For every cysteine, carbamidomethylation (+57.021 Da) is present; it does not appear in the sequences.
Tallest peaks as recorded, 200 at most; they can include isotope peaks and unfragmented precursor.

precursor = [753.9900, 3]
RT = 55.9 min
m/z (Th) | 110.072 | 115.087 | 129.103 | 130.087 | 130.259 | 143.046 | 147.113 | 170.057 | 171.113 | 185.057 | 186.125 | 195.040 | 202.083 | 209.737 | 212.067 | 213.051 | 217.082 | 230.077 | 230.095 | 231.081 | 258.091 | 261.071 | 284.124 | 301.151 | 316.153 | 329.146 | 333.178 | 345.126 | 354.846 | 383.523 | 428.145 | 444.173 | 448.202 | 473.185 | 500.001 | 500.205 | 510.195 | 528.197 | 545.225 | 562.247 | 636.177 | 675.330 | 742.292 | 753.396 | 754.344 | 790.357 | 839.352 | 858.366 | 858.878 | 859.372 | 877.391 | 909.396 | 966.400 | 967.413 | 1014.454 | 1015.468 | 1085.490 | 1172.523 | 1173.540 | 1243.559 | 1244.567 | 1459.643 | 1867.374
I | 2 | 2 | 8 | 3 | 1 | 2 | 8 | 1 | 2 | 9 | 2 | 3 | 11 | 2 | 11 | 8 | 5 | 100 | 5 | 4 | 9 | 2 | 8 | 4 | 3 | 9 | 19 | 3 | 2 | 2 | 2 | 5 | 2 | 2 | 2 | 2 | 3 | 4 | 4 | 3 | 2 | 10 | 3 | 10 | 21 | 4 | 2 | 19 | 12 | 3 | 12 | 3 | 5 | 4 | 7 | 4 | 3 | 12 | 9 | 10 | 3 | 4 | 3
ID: DNVDTPCSQASAHSDLNDGEK - 99%
Mods: only the fixed ones | Molecular formula: C88H138N28O40S | Precursor error: +6.0 ppm | Cleavages seen: 15 of 20 | Species: Homo sapiens | Precursor neutral mass: 2258.948 Da
Fragment matches: [(230.077, "b2"), (858.366, "y16^2+"), (333.178, "y3"), (877.391, "y8"), (1172.523, "y11"), (212.067, "b2-H2O"), (202.083, "a2"), (675.330, "y6"), (1243.559, "y12"), (258.091, "internal PC"), (329.146, "b3"), (213.051, "b2-NH3"), (129.103, "y1-H2O"), (147.113, "y1"), (1014.454, "y9"), (966.400, "y18^2+"), (217.082, "internal DT"), (444.173, "b4"), (230.095, "internal PC-CO"), (528.197, "b5-NH3"), (301.151, "a3"), (545.225, "b5"), (231.081, "b2 isotope"), (790.357, "y7"), (1085.490, "y10"), (562.247, "y5"), (345.126, "internal PCS"), (1244.567, "y12 isotope"), (316.153, "y3-NH3"), (130.087, "y1-NH3"), (448.202, "y4"), (473.185, "internal PCSQ"), (110.072, "Imm-H")]

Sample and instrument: Sample origin: Homo sapiens. Sample conditions: strain: HEK293T; material: cells; method: Q Exactive, data-dependent MS/MS. Proteolytic enzyme: trypsin. Fragmented by HCD.